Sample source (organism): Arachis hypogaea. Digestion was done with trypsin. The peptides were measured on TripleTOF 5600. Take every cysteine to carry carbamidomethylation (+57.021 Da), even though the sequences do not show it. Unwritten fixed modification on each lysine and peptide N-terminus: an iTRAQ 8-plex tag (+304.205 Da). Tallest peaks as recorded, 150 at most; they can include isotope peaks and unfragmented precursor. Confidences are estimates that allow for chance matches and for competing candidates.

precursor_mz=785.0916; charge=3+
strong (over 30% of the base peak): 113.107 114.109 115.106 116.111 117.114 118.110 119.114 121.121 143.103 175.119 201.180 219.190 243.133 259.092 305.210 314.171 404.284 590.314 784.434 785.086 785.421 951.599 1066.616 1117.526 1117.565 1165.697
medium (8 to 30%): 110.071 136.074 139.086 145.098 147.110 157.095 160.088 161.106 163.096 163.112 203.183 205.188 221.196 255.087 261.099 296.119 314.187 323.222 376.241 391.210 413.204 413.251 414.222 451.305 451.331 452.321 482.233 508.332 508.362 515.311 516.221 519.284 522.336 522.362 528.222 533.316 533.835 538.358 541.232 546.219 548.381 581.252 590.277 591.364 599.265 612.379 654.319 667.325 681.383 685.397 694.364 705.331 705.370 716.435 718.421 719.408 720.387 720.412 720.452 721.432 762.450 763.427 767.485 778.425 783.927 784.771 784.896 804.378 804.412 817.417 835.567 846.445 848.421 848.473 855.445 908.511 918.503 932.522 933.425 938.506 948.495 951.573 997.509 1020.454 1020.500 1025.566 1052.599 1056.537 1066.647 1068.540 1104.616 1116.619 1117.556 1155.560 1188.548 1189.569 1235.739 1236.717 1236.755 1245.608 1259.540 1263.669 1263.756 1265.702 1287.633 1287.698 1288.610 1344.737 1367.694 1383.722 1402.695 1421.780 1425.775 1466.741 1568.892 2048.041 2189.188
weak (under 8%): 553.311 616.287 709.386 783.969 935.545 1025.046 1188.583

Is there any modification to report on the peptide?
No modification to report.

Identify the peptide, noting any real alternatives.
VKDDVAPSEVDAMVNR - 99%

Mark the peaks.
* 116.111 = tag reporter
* 590.314 = y5
* 115.106 = tag reporter
* 1117.526 = y10
* 117.114 = tag reporter
* 114.109 = tag reporter
* 121.121 = tag reporter
* 119.114 = tag reporter
* 175.119 = y1
* 118.110 = tag reporter
* 404.284 = b1
* 113.107 = tag reporter
* 785.421 = prec+++ isotope
* 1165.697 = b5
* 785.086 = prec+++
* 305.210 = intact tag
* 951.599 = b3
* 1236.717 = b6
* 2048.041 = b14-NH3
* 705.331 = y6
* 804.412 = y7
* 1287.633 = y12
* 599.265 = PSEVDA internal
* 413.204 = PSEV internal
* 1066.647 = b4
* 933.425 = y8
* 1188.548 = y11

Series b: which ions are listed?
b1, b3, b4, b5 and b6.

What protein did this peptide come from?
Stress-response A/B barrel domain-containing protein (Ahy_A01g001695, A0A445EPD0), residues 14 to 29; number of other genes with the same peptide: 1.

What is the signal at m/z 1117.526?
m/z 1117.526 is due to y10, that is, the last 10 residues (PSEVDAMVNR), charge 1+.

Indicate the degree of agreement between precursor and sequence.
Against the calculated m/z of 785.0929, the error is -1.7 ppm.